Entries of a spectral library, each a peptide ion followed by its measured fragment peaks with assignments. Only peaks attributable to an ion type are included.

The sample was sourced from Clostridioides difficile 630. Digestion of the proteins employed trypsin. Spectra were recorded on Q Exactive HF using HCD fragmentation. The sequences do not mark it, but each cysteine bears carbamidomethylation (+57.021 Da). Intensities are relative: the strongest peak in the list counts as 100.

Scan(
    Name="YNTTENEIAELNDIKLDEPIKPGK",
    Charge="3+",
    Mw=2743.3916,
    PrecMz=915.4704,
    Mz=[129.102,130.086,136.076,147.113,200.140,204.134,216.098,226.083,228.135,244.092,250.118,261.089,278.114,283.176,301.188,339.238,361.151,379.161,429.281,639.419,750.448,768.460,790.456,854.965,883.478,890.498,947.042,996.575,1003.042,1068.584,1124.653,1133.094,1133.600,1183.619,1234.150,1234.646,1237.733,1352.775,1466.816,1579.877,1780.002],
    ab=[45,5,80,13,16,7,13,4,17,11,6,6,47,7,100,6,4,7,16,22,4,7,5,5,15,30,18,17,4,18,16,7,11,16,7,12,6,6,7,5,5],
    ann=["y(1)-H2O","y(1)-NH3","immonium Y","y(1)","int LN-CO","y(2)","int NT","int EN-H2O","int LN","int EN","a(2)","b(2)-NH3","b(2)","y(3)-H2O","y(3)","int PIK","b(3)-H2O","b(3)","y(4)","y(6)","y(7)-H2O","y(7)","y(14)^2","y(15)^2","y(8)","y(16)^2","y(17)^2","y(9)","y(18)-NH3^2","y(19)^2","y(10)","y(20)^2","y(20)^2 13C","y(21)^2","y(22)^2","y(22)^2 13C","y(11)","y(12)","y(13)","y(14)","y(16)"]
)
Match confidence: near certain, 99%

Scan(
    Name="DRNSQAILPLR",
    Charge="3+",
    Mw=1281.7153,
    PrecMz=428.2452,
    Mz=[158.093,175.119,183.150,193.132,199.180,211.144,227.176,228.104,255.110,271.178,288.203,292.133,301.138,328.145,336.657,367.244,368.230,385.256,386.177,473.214,481.314,498.340,573.277,601.270,611.425,644.310,655.278,672.308,682.461,757.396,768.363,785.392],
    ab=[3,50,17,9,6,18,3,3,2,3,8,6,4,4,8,3,18,100,4,11,7,74,6,37,35,41,10,72,21,20,9,27],
    ann=["y(1)-NH3","y(1)","int LP-CO","y(3)^2","int IL-CO","int LP","int IL","b(4)-H2O^2","b(2)-NH3","y(2)-NH3","y(2)","b(5)-H2O^2","b(5)^2","b(6)-NH3^2","b(6)^2","y(3)-H2O","y(3)-NH3","y(3)","b(3)","b(4)","y(4)-NH3","y(4)","a(5)","b(5)","y(5)","a(6)","b(6)-NH3","b(6)","y(6)","a(7)","b(7)-NH3","b(7)"]
)
Match confidence: near certain, 99%